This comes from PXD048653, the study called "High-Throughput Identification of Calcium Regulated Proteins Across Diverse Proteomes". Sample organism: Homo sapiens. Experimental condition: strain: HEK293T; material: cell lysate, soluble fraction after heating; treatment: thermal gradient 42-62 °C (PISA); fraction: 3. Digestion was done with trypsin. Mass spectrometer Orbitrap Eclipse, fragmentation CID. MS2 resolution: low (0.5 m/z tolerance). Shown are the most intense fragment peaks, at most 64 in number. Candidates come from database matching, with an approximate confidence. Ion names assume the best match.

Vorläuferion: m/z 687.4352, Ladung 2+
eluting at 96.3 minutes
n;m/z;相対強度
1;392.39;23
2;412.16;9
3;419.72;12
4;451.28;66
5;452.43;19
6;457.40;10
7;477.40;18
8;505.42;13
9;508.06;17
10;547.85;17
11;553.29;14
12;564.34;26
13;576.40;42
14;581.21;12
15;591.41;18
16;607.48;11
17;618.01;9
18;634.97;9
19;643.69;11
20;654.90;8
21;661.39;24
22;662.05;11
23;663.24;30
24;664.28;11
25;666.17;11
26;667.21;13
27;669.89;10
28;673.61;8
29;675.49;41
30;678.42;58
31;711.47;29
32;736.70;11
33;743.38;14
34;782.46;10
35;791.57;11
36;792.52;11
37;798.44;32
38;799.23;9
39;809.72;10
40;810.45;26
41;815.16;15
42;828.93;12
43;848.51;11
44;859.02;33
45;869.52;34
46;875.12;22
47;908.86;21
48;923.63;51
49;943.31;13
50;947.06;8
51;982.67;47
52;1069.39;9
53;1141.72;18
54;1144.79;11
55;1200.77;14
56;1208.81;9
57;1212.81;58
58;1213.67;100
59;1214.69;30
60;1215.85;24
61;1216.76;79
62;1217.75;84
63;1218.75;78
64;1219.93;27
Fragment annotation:
* 451.28 = y(1)
* 452.43 = y(1) iso1
* 477.40 = a(2)
* 505.42 = b(2)
* 564.34 = y(2)
* 576.40 = b(3)
* 663.24 = b(4)
* 664.28 = b(4) iso1
* 678.42 = p-H2O++
* 711.47 = y(3)
* 782.46 = a(5)
* 792.52 = b(5)-H2O
* 798.44 = y(4)
* 810.45 = b(5)
* 869.52 = y(5)
* 923.63 = b(6)
* 982.67 = y(6)
Potential peptides:
1) (tmtpro)-SLASFIK(tmtpro), 60%
2) (tmtpro)-SLASFLK(tmtpro), 40%
The I/L forms fit the peaks equally well.
Precursor neutral mass: 1372.856 Da